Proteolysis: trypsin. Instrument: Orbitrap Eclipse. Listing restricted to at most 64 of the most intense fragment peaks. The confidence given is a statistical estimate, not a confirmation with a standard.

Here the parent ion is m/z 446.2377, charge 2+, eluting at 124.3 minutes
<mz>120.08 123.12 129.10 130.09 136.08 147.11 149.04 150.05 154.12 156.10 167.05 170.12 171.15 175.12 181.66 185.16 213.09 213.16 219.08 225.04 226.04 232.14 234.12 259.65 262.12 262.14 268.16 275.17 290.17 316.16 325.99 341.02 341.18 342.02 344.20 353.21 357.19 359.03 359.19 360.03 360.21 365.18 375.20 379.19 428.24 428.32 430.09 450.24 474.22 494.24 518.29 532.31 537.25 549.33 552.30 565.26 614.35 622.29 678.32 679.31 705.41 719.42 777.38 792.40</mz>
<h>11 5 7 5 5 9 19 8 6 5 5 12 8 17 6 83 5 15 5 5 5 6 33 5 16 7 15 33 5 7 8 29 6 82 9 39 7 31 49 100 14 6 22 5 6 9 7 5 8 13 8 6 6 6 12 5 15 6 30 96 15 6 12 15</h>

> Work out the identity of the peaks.
679.31 -> y6, 185.16 -> a2, 175.12 -> y1, 213.16 -> b2, 792.40 -> y7, 494.24 -> y4, 120.08 -> imm F, 622.29 -> y5

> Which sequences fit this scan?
{"VLGQGFDR": "98%"}

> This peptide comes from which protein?
Trk system potassium uptake protein TrkA (ceoB, I6XF25), residues 48 to 55.

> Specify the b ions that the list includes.
b2.

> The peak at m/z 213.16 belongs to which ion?
mz=213.16; ion=b2; description=the first 2 residues (VL), charge 1+